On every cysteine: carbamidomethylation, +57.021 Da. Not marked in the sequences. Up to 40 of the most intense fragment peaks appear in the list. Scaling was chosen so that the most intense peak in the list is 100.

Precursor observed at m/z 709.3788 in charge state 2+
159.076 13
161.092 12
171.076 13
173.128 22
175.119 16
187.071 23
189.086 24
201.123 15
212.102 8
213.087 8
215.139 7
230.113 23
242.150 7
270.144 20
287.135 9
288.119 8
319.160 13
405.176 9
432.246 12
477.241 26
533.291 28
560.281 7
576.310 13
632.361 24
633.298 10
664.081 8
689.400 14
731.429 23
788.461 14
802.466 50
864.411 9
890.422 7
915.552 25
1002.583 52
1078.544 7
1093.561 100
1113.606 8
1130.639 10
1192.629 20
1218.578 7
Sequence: GETQSLAVVTLGDK - 99%
Formula: C60H104N16O23; Calculated monoisotopic mass: 1416.7460 Da; Error: -2.1 ppm; Backbone bonds with an ion: 10 of 13; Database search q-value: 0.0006; Observed mass: 1416.743 Da; Residues whose order the peaks leave open: G1-E2, G12-K14
Peaks accounted for:
y3: 319.160
y4: 432.246
y5: 533.291
y6: 632.361
y7: 731.429
y8: 802.466
y9: 915.552
y10: 1002.583
y11: 1130.639
b2: 187.071
b3: 288.119
y11-NH3: 1113.606
a2: 159.076
int. SL-CO: 173.128
int. SL: 201.123
int. TQ-H2O: 212.102
int. TL: 215.139
int. TQ: 230.113

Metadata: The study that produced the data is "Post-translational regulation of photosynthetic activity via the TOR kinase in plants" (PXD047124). The sample derives from Nicotiana benthamiana. Experimental condition: material: leaf; treatment: biotin labelling; time: 30 min; extract: streptavidin enrichment of biotinylated proteins. The peptides result from digestion with trypsin. The instrument was Q Exactive, and the fragmentation method was HCD.